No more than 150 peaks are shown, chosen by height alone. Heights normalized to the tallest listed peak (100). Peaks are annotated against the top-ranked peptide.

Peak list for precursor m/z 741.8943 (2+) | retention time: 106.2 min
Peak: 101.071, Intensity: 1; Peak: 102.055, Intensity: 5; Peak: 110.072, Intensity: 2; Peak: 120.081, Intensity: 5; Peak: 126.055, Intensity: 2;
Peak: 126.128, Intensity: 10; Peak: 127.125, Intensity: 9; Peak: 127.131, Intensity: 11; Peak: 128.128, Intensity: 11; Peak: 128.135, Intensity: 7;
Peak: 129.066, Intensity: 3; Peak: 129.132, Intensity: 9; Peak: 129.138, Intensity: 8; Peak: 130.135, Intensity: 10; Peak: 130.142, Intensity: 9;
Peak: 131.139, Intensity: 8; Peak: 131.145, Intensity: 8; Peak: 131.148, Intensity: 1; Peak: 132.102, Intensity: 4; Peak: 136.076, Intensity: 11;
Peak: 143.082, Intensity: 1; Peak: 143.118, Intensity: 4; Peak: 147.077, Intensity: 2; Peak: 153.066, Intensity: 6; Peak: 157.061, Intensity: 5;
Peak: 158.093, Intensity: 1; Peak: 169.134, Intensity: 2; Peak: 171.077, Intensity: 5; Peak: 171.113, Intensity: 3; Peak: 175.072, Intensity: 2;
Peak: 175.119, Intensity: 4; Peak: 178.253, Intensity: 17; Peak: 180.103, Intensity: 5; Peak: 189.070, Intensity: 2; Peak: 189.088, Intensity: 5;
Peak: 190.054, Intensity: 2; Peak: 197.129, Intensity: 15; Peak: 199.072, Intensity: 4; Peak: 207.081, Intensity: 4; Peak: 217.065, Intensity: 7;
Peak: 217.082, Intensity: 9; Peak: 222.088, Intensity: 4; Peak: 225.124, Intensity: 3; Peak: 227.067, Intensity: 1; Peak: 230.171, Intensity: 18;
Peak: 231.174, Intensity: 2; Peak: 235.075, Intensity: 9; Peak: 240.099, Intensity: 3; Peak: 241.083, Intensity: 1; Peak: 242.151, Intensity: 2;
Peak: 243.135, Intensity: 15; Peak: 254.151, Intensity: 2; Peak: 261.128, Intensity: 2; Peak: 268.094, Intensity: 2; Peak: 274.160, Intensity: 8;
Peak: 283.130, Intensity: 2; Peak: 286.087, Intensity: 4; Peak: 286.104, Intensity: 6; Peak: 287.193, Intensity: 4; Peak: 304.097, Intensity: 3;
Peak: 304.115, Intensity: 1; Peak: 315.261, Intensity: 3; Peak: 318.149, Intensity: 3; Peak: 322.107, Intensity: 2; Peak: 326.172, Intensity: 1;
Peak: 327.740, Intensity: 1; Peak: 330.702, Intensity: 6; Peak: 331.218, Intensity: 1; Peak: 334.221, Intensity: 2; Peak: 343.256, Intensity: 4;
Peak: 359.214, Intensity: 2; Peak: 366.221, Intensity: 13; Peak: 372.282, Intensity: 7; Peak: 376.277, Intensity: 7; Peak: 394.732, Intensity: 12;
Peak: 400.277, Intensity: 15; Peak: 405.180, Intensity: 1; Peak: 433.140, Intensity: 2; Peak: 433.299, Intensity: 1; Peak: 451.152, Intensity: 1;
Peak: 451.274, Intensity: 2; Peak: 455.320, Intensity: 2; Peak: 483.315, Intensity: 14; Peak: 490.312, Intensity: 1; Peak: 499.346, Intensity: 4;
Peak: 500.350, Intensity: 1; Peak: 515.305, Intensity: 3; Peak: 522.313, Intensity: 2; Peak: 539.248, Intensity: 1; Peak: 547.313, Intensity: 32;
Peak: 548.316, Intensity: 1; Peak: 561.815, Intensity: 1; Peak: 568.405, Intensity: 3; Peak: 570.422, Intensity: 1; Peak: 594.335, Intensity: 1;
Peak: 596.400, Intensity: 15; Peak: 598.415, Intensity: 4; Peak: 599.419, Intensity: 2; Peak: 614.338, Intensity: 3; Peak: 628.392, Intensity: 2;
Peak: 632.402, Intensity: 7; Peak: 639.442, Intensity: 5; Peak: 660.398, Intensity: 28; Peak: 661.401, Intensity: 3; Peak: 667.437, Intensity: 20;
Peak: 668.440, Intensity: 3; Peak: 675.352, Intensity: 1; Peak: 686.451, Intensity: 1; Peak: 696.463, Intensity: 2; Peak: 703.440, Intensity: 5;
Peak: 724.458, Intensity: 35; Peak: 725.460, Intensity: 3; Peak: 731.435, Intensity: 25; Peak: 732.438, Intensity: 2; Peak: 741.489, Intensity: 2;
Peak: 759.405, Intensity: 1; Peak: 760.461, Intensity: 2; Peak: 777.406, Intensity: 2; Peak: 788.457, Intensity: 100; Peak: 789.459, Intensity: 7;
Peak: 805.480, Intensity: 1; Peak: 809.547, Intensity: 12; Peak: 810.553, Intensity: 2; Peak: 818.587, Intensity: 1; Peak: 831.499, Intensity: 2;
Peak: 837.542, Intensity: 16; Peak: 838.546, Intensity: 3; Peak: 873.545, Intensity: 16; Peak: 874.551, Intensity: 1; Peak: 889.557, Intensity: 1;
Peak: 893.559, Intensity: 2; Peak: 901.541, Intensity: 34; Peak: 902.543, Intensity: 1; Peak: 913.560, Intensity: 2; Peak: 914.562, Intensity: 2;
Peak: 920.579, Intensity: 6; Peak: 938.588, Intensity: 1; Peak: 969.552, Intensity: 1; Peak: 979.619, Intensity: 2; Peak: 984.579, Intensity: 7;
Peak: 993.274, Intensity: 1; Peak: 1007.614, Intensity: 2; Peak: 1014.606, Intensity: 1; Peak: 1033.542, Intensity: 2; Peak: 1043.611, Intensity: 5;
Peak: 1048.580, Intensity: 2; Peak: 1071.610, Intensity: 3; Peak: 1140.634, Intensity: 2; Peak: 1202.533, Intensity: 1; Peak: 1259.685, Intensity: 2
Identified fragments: 132.10 -> y1 +I; 287.19 -> b1 +(tmt)-G; 400.28 -> b2 +L; 547.31 -> b3 +M(ox); 660.40 -> b4 +L; 731.44 -> b5 +A; 788.46 -> b6 +G; 901.54 -> b7 +L; 1048.58 -> b8 +M(ox); 243.14 -> y2-H2O; 483.32 -> b3-CH4SO; 596.40 -> b4-CH4SO; 667.44 -> b5-CH4SO; 724.46 -> b6-CH4SO; 837.54 -> b7-CH4SO; 984.58 -> b8-CH4SO; 1071.61 -> b9-CH4SO; 372.28 -> a2; 632.40 -> a4; 703.44 -> a5; 760.46 -> a6; 873.55 -> a7; 242.15 -> int(LAG); 286.10 -> int(SSE-H2O); 304.10 -> int(M(ox)SS-H2O); 304.12 -> int(SSE); 318.15 -> int(GLM(ox)); 322.11 -> int(M(ox)SS); 405.18 -> int(GLM(ox)S); 451.15 -> int(M(ox)SSE); 102.06 -> immonium E; 230.17 -> whole tag; 126.13 -> tag reporter; 127.13 -> tag reporter; 127.13 -> tag reporter; 128.13 -> tag reporter; 128.14 -> tag reporter; 129.13 -> tag reporter; 129.14 -> tag reporter; 130.14 -> tag reporter; 130.14 -> tag reporter; 131.14 -> tag reporter; 131.15 -> tag reporter; 131.15 -> tag reporter; 231.17 -> whole tag 13C; 548.32 -> b3 13C; 661.40 -> b4 13C; 668.44 -> b5-CH4SO 13C; 725.46 -> b6-CH4SO 13C; 732.44 -> b5 13C; 789.46 -> b6 13C; 838.55 -> b7-CH4SO 13C; 874.55 -> a7 13C; 902.54 -> b7 13C
Sequence: (tmt)-GLM(ox)LAGLM(ox)SSEI (prob. 99%)
PTMs: a TMT 6/10/11-plex tag on the N-terminus, oxidation on M3 and oxidation on M8 | Molecular formula: C60[13C]4H112N13[15N]O21S2 | Monoisotopic mass: 1481.7672 Da | Explained intensity: 64% | Source protein: Adenylate cyclase (Dhaf_2542, B8FUF5) | Measured neutral mass: 1481.774 Da

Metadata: Sample: Desulfitobacterium hafniense DCB-2. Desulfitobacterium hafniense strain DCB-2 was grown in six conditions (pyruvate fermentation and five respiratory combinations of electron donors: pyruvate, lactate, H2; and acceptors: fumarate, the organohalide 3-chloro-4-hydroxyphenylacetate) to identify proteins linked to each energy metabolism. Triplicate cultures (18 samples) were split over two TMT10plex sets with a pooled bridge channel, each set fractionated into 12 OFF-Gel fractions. Sample conditions: strain: DCB-2; material: cells; extract: OFF-Gel peptide fraction; fraction: 01. Digested with trypsin. Mass spectrometer Orbitrap Fusion Lumos, fragmentation HCD.